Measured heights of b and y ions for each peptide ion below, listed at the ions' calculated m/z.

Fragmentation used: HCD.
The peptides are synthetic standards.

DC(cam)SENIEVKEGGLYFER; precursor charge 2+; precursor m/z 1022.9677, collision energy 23
965.454 -- 1000 (y16++)
1326.669 -- 915 (y11)
1098.558 -- 851 (y9)
841.420 -- 681 (y7)
970.463 -- 681 (y8)
1197.626 -- 596 (y10)
719.266 -- 426 (b6)
885.439 -- 340 (y15++)
848.309 -- 319 (b7)
1204.515 -- 319 (b10)
777.402 -- 298 (y13++)
947.378 -- 298 (b8)
175.119 -- 277 (y1)
606.182 -- 255 (b5)
451.230 -- 213 (y3)
614.293 -- 213 (y4)
1439.753 -- 213 (y12)
276.065 -- 128 (b2)
1553.796 -- 128 (y13)
492.139 -- 106 (b4)
784.399 -- 106 (y6)
841.923 -- 85 (y14++)
1769.870 -- 85 (y15)
1870.816 -- 85 (b16)
304.162 -- 64 (y2)
720.380 -- 64 (y12++)
1261.536 -- 64 (b11)
1431.642 -- 64 (b13)

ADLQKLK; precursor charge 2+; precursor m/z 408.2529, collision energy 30
629.434 -- 1000 (y5)
516.350 -- 850 (y4)
372.734 -- 720 (y6++)
315.221 -- 690 (y5++)
744.461 -- 650 (y6)
187.071 -- 560 (b2)
388.292 -- 560 (y3)
147.113 -- 500 (y1)
260.197 -- 300 (y2)
300.155 -- 160 (b3)
669.393 -- 130 (b6)
428.214 -- 80 (b4)
258.679 -- 20 (y4++)
556.309 -- 20 (b5)

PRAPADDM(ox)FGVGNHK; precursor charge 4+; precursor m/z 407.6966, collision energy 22
435.692 -- 1000 (b8++)
455.236 -- 892 (y4)
568.245 -- 811 (y10++)
611.326 -- 487 (y6)
554.305 -- 432 (y5)
362.175 -- 406 (b7++)
537.737 -- 406 (b10++)
304.661 -- 351 (b6++)
510.732 -- 351 (y9++)
247.148 -- 324 (b5++)
325.198 -- 270 (b3)
379.701 -- 216 (y7++)
603.764 -- 216 (y11++)
453.219 -- 189 (y8++)
211.629 -- 135 (b4++)
306.167 -- 135 (y6++)
493.288 -- 135 (b5)
608.315 -- 135 (b6)
723.342 -- 135 (b7)
758.394 -- 108 (y7)
228.122 -- 81 (y4++)
254.161 -- 81 (b2)
277.656 -- 81 (y5++)
435.196 -- 81 (y12+++)
509.227 -- 81 (b9++)
510.909 -- 81 (y14+++)
147.113 -- 54 (y1)
163.103 -- 54 (b3++)
340.824 -- 54 (y9+++)
398.215 -- 54 (y3)
284.172 -- 27 (y2)

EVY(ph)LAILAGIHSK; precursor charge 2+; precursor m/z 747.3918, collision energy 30
725.430 -- 1000 (y7)
612.346 -- 500 (y6)
838.515 -- 500 (y8)
909.552 -- 450 (y9)
472.148 -- 350 (b3)
541.309 -- 350 (y5)
371.204 -- 190 (y3)
1265.665 -- 190 (y11)
1022.636 -- 180 (y10)
656.269 -- 140 (b5)
147.113 -- 130 (y1)
229.118 -- 100 (b2)

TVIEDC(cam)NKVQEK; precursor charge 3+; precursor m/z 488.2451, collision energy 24
631.806 -- 1000 (y10++)
201.123 -- 130 (b2)
575.264 -- 130 (y9++)
510.743 -- 60 (y8++)
681.340 -- 50 (y11++)
453.229 -- 20 (y7++)
1020.478 -- 20 (y8)

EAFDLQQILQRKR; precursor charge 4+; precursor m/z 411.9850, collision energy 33
471.304 -- 1000 (y7++)
407.275 -- 580 (y6++)
350.732 -- 510 (y5++)
535.333 -- 410 (y8++)
175.119 -- 370 (y1)
649.389 -- 210 (y10++)
591.875 -- 200 (y9++)
463.182 -- 100 (b4)
294.190 -- 80 (y4++)
201.087 -- 70 (b2)
303.214 -- 60 (y2)
576.266 -- 30 (b5)
700.458 -- 30 (y5)
348.155 -- 20 (b3)
587.374 -- 20 (y4)
230.161 -- 10 (y3++)
459.315 -- 10 (y3)

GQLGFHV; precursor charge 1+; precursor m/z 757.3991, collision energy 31
255.145 -- 1000 (y2)
640.320 -- 350 (b6)
459.235 -- 240 (y4)
572.319 -- 180 (y5)
186.087 -- 150 (b2)
402.214 -- 140 (y3)
299.171 -- 70 (b3)
356.193 -- 60 (b4)
503.261 -- 40 (b5)

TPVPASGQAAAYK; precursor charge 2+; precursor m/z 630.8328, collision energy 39
199.108 -- 1000 (b2)
963.489 -- 340 (y10)
298.176 -- 310 (b3)
310.176 -- 180 (y2)
147.113 -- 160 (y1)
482.248 -- 160 (y10++)
795.400 -- 160 (y8)
452.250 -- 140 (y4)
866.437 -- 130 (y9)
381.213 -- 120 (y3)
523.287 -- 120 (y5)
708.367 -- 60 (y7)
1062.558 -- 30 (y11)
395.229 -- 20 (b4)
651.346 -- 20 (y6)
738.378 -- 10 (b8)
809.415 -- 10 (b9)

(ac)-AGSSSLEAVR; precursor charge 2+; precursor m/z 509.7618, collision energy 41
175.119 -- 1000 (y1)
674.383 -- 900 (y6)
474.267 -- 880 (y4)
761.415 -- 870 (y7)
345.224 -- 630 (y3)
171.076 -- 600 (b2)
587.351 -- 600 (y5)
905.469 -- 320 (y9)
258.108 -- 290 (b3)
274.187 -- 170 (y2)
848.447 -- 130 (y8)
294.179 -- 30 (y5++)

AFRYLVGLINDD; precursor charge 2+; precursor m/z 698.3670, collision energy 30
920.535 -- 1000 (b8)
1033.619 -- 560 (b9)
750.430 -- 540 (b6)
363.115 -- 380 (y3)
807.451 -- 320 (b7)
249.072 -- 220 (y2)
651.361 -- 220 (b5)
1147.662 -- 150 (b10)
375.214 -- 110 (b3)
476.199 -- 110 (y4)
460.771 -- 90 (b8++)
219.113 -- 50 (b2)
538.277 -- 50 (b4)
134.045 -- 40 (y1)
646.304 -- 40 (y6)
745.373 -- 30 (y7)

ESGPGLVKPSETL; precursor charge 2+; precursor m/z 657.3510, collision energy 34
546.277 -- 1000 (y5)
233.150 -- 960 (y2)
674.372 -- 640 (y6)
132.102 -- 540 (y1)
773.440 -- 470 (y7)
520.803 -- 320 (y10++)
943.546 -- 250 (y9)
865.478 -- 140 (b9)
217.082 -- 120 (b2)
541.262 -- 120 (b6)
886.524 -- 120 (y8)
1040.599 -- 110 (y10)
640.330 -- 70 (b7)
1097.620 -- 70 (y11)
1081.552 -- 60 (b11)
274.103 -- 50 (b3)
952.510 -- 40 (b10)
362.192 -- 30 (y3)
371.156 -- 30 (b4)
449.224 -- 30 (y4)
428.178 -- 20 (b5)
549.314 -- 20 (y11++)
768.425 -- 20 (b8)
1182.600 -- 20 (b12)

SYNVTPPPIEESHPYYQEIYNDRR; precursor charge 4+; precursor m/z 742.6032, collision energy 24
801.717 -- 1000 (y19+++)
835.400 -- 350 (y20+++)
769.366 -- 310 (y18+++)
365.146 -- 140 (b3)
1153.545 -- 90 (y18++)
464.214 -- 80 (b4)
565.262 -- 80 (b5)
251.103 -- 70 (b2)
737.015 -- 60 (y17+++)
1105.019 -- 60 (y17++)
331.220 -- 30 (y2)
1202.072 -- 30 (y19++)
758.863 -- 20 (y11++)
759.367 -- 20 (b7)

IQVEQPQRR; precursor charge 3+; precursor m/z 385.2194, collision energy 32
456.754 -- 1000 (y7++)
520.783 -- 760 (y8++)
175.119 -- 420 (y1)
342.699 -- 370 (y5++)
407.220 -- 220 (y6++)
278.669 -- 140 (y4++)
556.331 -- 140 (y4)
242.150 -- 110 (b2)
813.433 -- 40 (y6)
684.390 -- 30 (y5)
331.220 -- 10 (y2)
459.279 -- 10 (y3)